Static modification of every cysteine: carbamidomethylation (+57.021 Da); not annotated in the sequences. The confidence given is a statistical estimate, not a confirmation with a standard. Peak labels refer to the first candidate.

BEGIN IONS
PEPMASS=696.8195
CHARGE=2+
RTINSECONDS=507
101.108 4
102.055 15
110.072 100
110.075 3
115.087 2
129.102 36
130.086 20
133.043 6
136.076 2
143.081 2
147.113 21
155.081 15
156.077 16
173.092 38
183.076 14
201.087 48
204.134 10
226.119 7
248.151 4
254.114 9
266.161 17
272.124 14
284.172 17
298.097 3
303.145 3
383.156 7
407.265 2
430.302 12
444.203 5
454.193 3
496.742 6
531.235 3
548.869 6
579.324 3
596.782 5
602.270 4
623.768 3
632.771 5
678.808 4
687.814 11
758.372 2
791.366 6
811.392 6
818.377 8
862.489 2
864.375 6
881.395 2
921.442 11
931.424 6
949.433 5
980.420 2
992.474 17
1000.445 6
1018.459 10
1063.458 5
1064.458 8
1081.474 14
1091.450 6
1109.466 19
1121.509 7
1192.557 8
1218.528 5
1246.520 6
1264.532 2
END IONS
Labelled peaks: 110.072 immonium H; 201.087 b2; 173.092 a2; 129.102 y1-H2O; 147.113 y1; 130.086 y1-NH3; 1109.466 b10; 284.172 y2; 266.161 y2-H2O; 992.474 y8; 102.055 a1; 272.124 b3; 1081.474 a10; 183.076 b2-H2O; 921.442 y7; 687.814 parent-H2O^2; 254.114 b3-H2O; 1192.557 y10; 1121.509 y9; 383.156 b4-H2O; 1091.450 b10-H2O; 1246.520 b11; 791.366 b7; 133.043 immonium C(cam); 496.742 y8^2; 931.424 b9-H2O; 444.203 y3; 949.433 b9; 596.782 y10^2; 1218.528 a11; 101.108 immonium K; 602.270 y5; 454.193 b5-H2O; 531.235 y4; 298.097 internal CH; 623.768 b11^2; 136.076 immonium Y; 143.081 internal AA; 758.372 y6; 115.087 internal AA-CO
Best match: EAAEAYRASCHK
Posterior probability: 0.99
PTMs: only the fixed ones; Elemental formula: C57H89N19O20S; Error: -0.5 ppm; Share of listed intensity explained: 78%; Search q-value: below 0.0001; Taxon: Mus musculus; Order not shown by the fragments: E1-A2

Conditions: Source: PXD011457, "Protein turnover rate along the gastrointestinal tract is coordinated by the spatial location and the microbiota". The origin of the sample is Mus musculus. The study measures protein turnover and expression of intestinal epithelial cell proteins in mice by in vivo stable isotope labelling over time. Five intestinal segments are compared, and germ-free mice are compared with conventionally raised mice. Sample conditions: fraction: SAX fraction pH 11. Proteins were proteolysed with trypsin. Fragmented by HCD.